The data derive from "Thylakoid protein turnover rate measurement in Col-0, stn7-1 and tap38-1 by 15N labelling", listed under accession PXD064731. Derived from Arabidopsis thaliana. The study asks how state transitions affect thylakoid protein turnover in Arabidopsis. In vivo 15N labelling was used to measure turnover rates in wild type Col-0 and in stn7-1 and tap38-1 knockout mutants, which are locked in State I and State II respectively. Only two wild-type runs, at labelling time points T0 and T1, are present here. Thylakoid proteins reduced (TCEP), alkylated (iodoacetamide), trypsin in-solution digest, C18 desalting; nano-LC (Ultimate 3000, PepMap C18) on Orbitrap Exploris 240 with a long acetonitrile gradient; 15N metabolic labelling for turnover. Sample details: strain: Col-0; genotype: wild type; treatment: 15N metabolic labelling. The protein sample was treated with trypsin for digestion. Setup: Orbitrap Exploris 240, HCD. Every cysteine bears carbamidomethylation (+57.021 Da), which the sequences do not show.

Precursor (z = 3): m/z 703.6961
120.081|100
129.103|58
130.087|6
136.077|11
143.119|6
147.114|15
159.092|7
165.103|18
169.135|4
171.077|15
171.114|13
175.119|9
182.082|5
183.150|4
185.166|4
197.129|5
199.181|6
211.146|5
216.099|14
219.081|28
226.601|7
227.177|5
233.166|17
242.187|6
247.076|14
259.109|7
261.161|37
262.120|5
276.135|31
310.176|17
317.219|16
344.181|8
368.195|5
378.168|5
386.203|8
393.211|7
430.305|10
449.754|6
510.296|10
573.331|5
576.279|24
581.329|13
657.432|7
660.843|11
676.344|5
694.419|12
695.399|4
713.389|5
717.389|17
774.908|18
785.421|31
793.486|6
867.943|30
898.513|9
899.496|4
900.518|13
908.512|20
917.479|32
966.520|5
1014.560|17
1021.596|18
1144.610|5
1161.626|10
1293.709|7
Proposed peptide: FQVWDLGGQTSIRPYWR [0.90]
Molecular formula: C99H141N27O25
Error: +3.4 ppm
Intensity explained: 31%
Cleavages seen: 6 of 16
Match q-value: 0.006
From protein: ADP-ribosylation factor 3 (ARF3, P40940)
Organism: Arabidopsis thaliana
Stretches of unproven order: F1-Q2, G7-W16
Peak annotations: 175.119 y1 | 660.843 y11 2+ | 717.389 y12 2+ | 774.908 y13 2+ | 867.943 y14 2+ | 917.479 y15 2+ | 276.135 b2 | 259.109 b2-NH3 | 120.081 imm(F) | 136.077 imm(Y) | 159.092 imm(W)